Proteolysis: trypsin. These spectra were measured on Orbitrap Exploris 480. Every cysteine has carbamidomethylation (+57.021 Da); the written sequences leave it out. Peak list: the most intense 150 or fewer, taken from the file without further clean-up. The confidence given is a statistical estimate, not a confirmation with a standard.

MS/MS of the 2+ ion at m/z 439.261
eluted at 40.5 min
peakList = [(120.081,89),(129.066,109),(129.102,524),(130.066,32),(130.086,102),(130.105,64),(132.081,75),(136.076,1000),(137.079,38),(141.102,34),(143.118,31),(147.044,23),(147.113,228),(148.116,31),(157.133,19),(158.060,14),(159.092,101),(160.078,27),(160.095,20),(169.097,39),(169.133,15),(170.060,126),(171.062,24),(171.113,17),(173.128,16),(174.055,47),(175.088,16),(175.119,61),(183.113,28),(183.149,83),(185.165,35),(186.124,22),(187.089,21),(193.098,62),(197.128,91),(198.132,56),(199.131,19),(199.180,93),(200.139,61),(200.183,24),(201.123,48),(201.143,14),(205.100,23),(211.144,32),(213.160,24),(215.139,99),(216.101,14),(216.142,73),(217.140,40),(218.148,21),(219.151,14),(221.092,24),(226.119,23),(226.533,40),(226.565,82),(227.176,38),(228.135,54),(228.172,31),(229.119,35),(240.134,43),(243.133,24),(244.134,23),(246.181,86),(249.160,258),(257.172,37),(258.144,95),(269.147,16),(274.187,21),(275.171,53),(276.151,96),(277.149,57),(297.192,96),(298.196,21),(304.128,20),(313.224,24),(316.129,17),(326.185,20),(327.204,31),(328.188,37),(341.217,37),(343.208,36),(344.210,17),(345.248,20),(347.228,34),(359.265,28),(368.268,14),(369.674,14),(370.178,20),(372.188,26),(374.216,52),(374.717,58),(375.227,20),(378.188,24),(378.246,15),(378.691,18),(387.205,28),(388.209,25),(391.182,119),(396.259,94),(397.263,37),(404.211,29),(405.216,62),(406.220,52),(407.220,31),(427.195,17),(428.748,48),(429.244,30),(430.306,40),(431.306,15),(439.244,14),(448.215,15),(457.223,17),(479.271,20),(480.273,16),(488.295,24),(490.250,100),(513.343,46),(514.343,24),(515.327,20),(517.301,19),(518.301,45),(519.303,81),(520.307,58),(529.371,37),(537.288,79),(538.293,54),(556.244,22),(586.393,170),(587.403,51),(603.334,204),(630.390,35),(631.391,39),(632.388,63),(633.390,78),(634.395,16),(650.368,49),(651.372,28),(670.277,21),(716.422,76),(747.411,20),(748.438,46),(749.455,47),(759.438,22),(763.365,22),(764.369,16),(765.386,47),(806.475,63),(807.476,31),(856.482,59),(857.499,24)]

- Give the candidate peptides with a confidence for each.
  1. AGYGVAIVK	99%

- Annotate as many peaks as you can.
  y1+ at 147.113, y2+ at 246.181, y3+ at 359.265, y4+ at 430.306, y5+ at 529.371, y6+ at 586.393, y7+ at 749.455, y7++ at 375.227, y8+ at 806.475, b2+ at 129.066, b5+ at 448.215, y1-H2O+ at 129.102, y1-NH3+ at 130.086, y2-H2O+ at 228.172, internal-GVA at 228.135, internal-GVAI at 341.217, imm Y at 136.076, y1-H2O+ M+1 at 130.105, imm Y M+1 at 137.079, y1+ M+1 at 148.116, y4+ M+1 at 431.306, y8+ M+1 at 807.476

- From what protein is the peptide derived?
  M18 family aminopeptidase (Ferpe_0782, H9UBK6), residues 344 to 352.

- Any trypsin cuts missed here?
  Missed cleavages: none.

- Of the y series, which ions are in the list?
  y1, y2, y3, y4, y5, y6, y7 and y8.

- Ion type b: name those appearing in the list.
  b2 and b5.